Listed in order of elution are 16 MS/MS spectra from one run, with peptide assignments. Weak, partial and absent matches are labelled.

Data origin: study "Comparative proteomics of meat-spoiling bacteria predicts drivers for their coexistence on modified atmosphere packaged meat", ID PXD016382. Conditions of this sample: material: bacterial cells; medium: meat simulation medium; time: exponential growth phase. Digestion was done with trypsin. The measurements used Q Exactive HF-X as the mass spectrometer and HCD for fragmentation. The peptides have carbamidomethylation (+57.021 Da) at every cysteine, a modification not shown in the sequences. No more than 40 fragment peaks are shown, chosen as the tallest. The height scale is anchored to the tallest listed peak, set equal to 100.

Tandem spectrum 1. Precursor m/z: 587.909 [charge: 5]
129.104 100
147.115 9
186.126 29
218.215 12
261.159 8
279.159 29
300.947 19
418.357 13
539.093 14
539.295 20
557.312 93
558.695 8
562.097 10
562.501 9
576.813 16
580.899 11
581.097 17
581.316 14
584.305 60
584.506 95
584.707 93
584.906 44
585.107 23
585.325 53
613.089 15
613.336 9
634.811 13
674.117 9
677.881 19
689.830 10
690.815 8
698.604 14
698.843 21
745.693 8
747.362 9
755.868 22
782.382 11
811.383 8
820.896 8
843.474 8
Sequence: EDNQKRPAQSGGQNAGKPTQTGKPAQNK - high
Modified residues: none
Intensity explained: 83%
Backbone bonds with an ion: 11 of 27
Species: Carnobacterium maltaromaticum
Measured neutral mass: 2934.509 Da
Fragment annotation: y1-H2O (129.104), prec-NH3^5+ (584.506), prec-NH3^5+ 13C (584.707), y5 (557.312), prec-H2O^5+ (584.305), y11^2+ (585.325), prec-NH3^5+ 13C2 (584.906), int GK (186.126), y5^2+ (279.159), prec-NH3^5+ 13C3 (585.107), b14^2+ (755.868), b13^2+ (698.843), y26^5+ 13C (539.295), y13^2+ (677.881), y11-NH3^2+ (576.813), y26^5+ (539.093), b12^2+ (634.811), b15-H2O^2+ (782.382), y27^5+ (562.097), b13-H2O^2+ (689.830), y1 (147.115), int PTQTGK (613.336), y2 (261.159), b16-NH3^2+ (811.383), y8 (843.474)

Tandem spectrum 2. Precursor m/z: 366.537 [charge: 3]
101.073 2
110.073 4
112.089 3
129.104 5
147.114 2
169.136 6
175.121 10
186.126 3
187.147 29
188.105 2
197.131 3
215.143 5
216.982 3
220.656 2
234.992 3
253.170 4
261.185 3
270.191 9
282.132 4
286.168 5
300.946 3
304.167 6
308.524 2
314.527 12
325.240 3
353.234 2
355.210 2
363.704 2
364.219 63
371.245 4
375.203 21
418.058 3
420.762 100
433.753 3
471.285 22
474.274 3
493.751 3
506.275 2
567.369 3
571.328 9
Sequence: no confident match
Measured neutral mass: 1096.589 Da

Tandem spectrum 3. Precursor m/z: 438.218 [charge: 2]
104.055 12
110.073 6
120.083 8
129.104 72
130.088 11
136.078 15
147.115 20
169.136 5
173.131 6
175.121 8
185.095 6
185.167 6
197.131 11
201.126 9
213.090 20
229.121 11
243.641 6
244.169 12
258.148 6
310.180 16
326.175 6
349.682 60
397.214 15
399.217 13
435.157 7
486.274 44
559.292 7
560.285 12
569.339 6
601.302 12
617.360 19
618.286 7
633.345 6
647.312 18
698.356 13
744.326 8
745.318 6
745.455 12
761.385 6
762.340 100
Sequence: no reliable match
Measured neutral mass: 874.421 Da

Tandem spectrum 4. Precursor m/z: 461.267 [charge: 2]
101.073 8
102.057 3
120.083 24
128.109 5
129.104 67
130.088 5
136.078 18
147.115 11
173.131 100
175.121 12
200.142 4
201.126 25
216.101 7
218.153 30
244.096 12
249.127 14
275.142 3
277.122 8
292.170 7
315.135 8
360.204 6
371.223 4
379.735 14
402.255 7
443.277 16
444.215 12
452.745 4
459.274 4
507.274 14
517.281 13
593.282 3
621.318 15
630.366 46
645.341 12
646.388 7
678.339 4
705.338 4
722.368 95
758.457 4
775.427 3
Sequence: YKLDQVR - moderate
Measured neutral mass: 920.519 Da
Fragment annotation: y5 (630.366), immonium Y (136.078), y6^2+ (379.735), y4 (517.281), y1 (175.121), immonium Q (101.073), y3 (402.255), b2 (292.170), y6 (758.457), y6-NH3^2+ (371.223), b2-NH3 (275.142)

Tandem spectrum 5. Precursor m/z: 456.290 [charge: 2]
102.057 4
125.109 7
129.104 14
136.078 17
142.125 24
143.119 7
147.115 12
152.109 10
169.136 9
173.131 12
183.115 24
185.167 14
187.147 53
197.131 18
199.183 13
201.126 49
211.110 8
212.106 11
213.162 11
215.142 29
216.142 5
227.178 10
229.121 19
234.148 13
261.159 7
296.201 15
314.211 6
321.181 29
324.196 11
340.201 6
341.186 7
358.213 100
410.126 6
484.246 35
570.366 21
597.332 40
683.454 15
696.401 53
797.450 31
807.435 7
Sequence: EVIIVPNK - high
Modified residues: none
Intensity explained: 36%
Backbone bonds with an ion: 5 of 7
Species: Carnobacterium maltaromaticum
Measured neutral mass: 910.565 Da
Fragment annotation: y3 (358.213), a2 (201.126), y5 (570.366), b2 (229.121), y6 (683.454), y1-H2O (129.104), y1 (147.115), b3-H2O (324.196), b2-H2O (211.110), y2 (261.159), y3-NH3 (341.186), a3 (314.211), y3-H2O (340.201), a1 (102.057)

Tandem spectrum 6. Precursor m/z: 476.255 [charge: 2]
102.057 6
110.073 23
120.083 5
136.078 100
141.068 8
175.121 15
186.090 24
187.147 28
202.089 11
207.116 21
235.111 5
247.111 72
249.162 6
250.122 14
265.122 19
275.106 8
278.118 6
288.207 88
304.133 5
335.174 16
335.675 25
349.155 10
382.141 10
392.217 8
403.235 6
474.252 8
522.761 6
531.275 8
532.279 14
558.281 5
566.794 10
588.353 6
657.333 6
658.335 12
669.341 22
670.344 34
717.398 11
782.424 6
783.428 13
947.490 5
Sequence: SFEVNSLR - moderate
Measured neutral mass: 950.495 Da
Fragment annotation: y2 (288.207), a2 (207.116), y1 (175.121), y6 (717.398), immonium E (102.057), y5 (588.353), b2 (235.111), immonium F (120.083)
Probably co-isolated: EYANYLHEDLR/3 at m/z 474.90, with y3 (403.235), y4 (532.279), y5 (669.341), y6 (782.424)

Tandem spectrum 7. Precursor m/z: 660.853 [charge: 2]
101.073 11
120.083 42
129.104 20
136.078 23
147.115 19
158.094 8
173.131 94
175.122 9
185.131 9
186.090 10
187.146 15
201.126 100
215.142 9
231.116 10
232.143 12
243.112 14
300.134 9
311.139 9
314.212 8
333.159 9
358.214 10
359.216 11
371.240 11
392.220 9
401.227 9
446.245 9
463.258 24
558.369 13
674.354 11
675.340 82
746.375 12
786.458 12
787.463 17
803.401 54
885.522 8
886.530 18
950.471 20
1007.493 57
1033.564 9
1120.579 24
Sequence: unknown
Measured neutral mass: 1319.691 Da

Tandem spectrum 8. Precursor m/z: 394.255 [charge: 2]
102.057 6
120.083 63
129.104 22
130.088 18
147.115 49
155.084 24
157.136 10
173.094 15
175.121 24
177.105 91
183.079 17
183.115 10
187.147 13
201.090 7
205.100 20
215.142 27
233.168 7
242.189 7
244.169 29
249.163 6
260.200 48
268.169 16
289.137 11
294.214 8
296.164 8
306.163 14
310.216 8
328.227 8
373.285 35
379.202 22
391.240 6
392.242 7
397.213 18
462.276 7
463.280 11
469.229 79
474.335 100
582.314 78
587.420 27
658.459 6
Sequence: EAITILK - low / EAITLLK - very low / EALTLIK - very low
I/L variants: identical fragment masses.
Measured neutral mass: 786.495 Da
Fragment annotation (top candidate): y4 (474.335), y1 (147.115), y2 (260.200), y3 (373.285), y5 (587.420), y1-H2O (129.104), b4-H2O (397.213), y1-NH3 (130.088), b2-H2O (183.079), a2 (173.094), y5^2+ (294.214), int ITI-H2O (310.216), int ITI (328.227), b3-H2O (296.164), b2 (201.090), y2-H2O (242.189), a1 (102.057), y6 (658.459)

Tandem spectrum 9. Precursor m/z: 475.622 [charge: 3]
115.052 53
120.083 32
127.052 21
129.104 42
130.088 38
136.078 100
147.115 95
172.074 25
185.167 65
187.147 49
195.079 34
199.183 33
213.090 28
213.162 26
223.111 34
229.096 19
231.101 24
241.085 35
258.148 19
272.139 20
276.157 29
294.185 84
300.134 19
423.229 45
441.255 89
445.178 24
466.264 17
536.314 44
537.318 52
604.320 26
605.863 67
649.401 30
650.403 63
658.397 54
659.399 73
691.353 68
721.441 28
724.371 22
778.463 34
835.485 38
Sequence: unassigned
Measured neutral mass: 1423.844 Da

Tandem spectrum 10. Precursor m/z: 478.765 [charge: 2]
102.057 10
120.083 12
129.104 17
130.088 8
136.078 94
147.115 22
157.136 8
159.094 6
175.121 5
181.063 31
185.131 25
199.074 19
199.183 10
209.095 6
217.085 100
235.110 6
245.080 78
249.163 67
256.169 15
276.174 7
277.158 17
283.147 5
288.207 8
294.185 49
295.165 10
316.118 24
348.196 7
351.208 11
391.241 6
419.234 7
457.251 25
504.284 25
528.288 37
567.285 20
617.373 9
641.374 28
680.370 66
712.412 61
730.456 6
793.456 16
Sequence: YLLSEGFK - high
Modified residues: none
Intensity explained: 42%
Backbone bonds with an ion: 6 of 7
Species: Carnobacterium maltaromaticum
Measured neutral mass: 955.515 Da
Fragment annotation: immonium Y (136.078), a2 (249.163), y6 (680.370), y2 (294.185), y1 (147.115), y5 (567.285), y1-H2O (129.104), b2 (277.158), y7 (793.456), immonium F (120.083), y3 (351.208), immonium E (102.057), y1-NH3 (130.088), y2-H2O (276.174)
Probably co-isolated: DEALAYFK/2 at m/z 478.75, with b2 (245.080), b3 (316.118), y3 (457.251), y4 (528.288), y5 (641.374), y6 (712.412)

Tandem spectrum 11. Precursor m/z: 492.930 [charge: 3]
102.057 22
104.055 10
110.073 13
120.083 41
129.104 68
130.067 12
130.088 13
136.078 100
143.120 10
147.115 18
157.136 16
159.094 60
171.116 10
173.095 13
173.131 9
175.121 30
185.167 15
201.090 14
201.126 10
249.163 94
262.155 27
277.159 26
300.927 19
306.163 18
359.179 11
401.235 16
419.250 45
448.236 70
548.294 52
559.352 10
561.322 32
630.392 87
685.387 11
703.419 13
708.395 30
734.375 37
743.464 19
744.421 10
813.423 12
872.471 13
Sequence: VKISDAEWEIMR - high
Modified residues: none
Intensity explained: 25%
Backbone bonds with an ion: 5 of 11
Species: Carnobacterium maltaromaticum
Measured neutral mass: 1475.768 Da
Fragment annotation: immonium W (159.094), y4 (548.294), y3 (419.250), y5 (734.375), y1 (175.121), immonium E (102.057), y2 (306.163), y5-NH3^2+ (359.179), immonium M (104.055)

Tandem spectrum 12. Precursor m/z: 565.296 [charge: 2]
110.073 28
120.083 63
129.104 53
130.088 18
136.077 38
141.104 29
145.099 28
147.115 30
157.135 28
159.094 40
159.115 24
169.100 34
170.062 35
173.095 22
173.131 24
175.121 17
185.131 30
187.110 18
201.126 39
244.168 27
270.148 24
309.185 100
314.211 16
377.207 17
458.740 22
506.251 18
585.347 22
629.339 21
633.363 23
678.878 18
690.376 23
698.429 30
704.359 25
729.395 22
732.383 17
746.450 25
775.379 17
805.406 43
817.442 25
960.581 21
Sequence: unknown
Measured neutral mass: 1128.577 Da

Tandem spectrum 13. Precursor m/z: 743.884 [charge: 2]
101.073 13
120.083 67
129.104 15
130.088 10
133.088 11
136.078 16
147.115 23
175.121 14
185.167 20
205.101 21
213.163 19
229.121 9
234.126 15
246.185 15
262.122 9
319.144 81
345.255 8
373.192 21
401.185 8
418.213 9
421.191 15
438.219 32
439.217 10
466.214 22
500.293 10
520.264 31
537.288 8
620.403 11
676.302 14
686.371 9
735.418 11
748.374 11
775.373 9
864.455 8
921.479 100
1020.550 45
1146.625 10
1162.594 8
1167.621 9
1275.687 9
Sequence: none found
Measured neutral mass: 1485.753 Da

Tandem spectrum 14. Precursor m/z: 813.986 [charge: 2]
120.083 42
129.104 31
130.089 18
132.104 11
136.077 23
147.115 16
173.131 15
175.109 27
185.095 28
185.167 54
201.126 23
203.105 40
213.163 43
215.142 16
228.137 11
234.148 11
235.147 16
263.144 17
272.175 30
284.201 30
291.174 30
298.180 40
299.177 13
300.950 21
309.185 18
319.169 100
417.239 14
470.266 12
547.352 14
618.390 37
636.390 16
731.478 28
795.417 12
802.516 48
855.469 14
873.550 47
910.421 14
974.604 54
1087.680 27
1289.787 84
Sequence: not identified
Measured neutral mass: 1625.957 Da

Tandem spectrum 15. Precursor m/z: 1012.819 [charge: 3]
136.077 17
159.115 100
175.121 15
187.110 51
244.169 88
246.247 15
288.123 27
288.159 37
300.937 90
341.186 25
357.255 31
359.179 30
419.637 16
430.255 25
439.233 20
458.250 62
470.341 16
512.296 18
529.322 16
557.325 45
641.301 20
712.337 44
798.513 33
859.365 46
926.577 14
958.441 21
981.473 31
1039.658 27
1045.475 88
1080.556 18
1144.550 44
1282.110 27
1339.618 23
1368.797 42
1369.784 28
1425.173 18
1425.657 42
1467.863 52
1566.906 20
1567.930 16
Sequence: no peptide assigned
Measured neutral mass: 3035.435 Da

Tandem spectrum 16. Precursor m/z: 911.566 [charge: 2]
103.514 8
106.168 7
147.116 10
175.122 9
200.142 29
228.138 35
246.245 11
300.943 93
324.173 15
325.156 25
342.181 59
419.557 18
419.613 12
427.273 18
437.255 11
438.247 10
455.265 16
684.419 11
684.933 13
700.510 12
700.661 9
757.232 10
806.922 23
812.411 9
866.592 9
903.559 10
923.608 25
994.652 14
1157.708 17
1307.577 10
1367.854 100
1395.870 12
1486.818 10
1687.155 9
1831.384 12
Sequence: QVNIPIYAGPLALALIR - very high
Modified residues: none
Intensity explained: 58%
Backbone bonds with an ion: 8 of 16
Species: Carnobacterium maltaromaticum
Measured neutral mass: 1821.117 Da
Fragment annotation: y13 (1367.854), b3 (342.181), b2 (228.138), a2 (200.142), b3-NH3 (325.156), y9 (923.608), a4 (427.273), y11 (1157.708), b4 (455.265), b3-H2O (324.173), y10 (994.652), y13^2+ (684.419), b4-H2O (437.255), b4-NH3 (438.247), y1 (175.122), y8 (866.592)